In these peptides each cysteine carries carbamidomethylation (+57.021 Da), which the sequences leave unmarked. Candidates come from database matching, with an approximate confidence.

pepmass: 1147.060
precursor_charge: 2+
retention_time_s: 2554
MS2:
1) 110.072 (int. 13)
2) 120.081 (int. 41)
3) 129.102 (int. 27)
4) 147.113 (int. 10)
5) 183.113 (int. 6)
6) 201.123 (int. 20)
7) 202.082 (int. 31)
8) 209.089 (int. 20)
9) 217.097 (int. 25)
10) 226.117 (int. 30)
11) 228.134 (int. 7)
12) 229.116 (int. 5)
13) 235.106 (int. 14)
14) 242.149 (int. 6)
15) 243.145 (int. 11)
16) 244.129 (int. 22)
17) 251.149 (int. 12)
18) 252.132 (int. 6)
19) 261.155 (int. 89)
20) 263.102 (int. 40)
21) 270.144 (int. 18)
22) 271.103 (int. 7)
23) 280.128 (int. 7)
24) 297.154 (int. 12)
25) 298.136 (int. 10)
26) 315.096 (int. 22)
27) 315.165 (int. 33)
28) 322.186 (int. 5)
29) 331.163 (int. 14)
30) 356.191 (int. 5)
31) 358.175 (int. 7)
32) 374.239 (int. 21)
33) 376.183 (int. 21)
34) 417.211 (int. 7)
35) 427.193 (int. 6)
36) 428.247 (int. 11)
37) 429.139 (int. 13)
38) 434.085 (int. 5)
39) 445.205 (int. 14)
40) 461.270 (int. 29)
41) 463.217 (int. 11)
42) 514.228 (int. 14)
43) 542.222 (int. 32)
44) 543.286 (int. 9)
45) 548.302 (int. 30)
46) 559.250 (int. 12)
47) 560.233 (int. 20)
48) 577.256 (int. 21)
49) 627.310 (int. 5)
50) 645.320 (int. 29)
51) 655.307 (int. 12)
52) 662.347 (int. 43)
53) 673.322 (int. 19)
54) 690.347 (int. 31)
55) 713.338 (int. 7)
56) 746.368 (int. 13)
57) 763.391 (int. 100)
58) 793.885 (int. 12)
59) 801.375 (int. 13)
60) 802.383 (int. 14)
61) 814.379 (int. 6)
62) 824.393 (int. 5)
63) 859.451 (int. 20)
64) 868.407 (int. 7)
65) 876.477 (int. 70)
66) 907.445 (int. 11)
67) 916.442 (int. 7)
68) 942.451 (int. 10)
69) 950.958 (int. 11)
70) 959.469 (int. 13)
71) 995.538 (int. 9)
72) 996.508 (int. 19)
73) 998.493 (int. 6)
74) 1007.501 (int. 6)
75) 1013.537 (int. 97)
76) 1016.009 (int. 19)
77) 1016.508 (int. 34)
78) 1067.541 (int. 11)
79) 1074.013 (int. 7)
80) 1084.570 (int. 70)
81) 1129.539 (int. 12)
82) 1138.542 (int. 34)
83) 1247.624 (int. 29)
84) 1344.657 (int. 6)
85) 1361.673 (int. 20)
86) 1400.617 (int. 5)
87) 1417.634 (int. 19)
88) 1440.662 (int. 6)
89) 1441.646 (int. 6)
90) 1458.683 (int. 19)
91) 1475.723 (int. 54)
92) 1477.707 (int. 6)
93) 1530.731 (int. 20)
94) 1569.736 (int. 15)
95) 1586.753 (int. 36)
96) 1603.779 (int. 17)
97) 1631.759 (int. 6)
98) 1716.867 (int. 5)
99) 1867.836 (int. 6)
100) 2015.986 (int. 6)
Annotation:
147.113 y_1 +K
261.155 y_2 +N
374.239 y_3 +I
461.270 y_4 +S
548.302 y_5 +S
662.347 y_6 +N
763.391 y_7 +T
876.477 y_8 +L
1013.537 y_9 +H
1084.570 y_10 +A
1247.624 y_11 +Y
1361.673 y_12 +N
1475.723 y_13 +N
1603.779 y_14 +Q
802.383 y_14++
1716.867 y_15 +L
959.469 y_17++ +SN
1016.009 y_18++ +L
263.102 b_2 +FD
376.183 b_3 +L
463.217 b_4 +S
577.256 b_5 +N
690.347 b_6 +L
1417.634 b_12
1530.731 b_13 +L
1631.759 b_14 +T
1074.013 b_19++
129.102 y_1-H2O
243.145 y_2-H2O
244.129 y_2-NH3
645.320 y_6-NH3
746.368 y_7-NH3
859.451 y_8-NH3
995.538 y_9-H2O
996.508 y_9-NH3
1067.541 y_10-NH3
1344.657 y_12-NH3
1458.683 y_13-NH3
1586.753 y_14-NH3
793.885 y_14-NH3++
907.445 y_16-NH3++
950.958 y_17-NH3++
1007.501 y_18-NH3++
358.175 b_3-H2O
445.205 b_4-H2O
559.250 b_5-H2O
560.233 b_5-NH3
673.322 b_6-NH3
801.375 b_7-NH3
1400.617 b_12-NH3
235.106 a_2
1138.542 precursor-NH3++
183.113 internal LS-H2O
201.123 internal LS
202.082 internal SN
228.134 internal NL
229.116 internal DL
242.149 internal LQ
251.149 internal HL
297.154 internal LSN-H2O
315.165 internal LSN
322.186 internal AHL
356.191 internal NLQ
428.247 internal LSNL
110.072 immonium H
120.081 immonium F
1016.508 y_18++ isotope
First choice: FDLSNLQNNYAHLTNSSINK (0.99)
Modified residues: none; Molecular formula: C99H153N29O34; Monoisotopic mass: 2292.1135 Da; Bonds covered: 18 of 19; Protein: Probable tubulin polyglutamylase TTLL2 (TTLL2, Q9BWV7); Location: 285-304; Protein's organism: Homo sapiens; Measured neutral mass: 2292.105 Da

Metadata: Species: Homo sapiens. Proteins were digested with trypsin. Peptides were fragmented with HCD.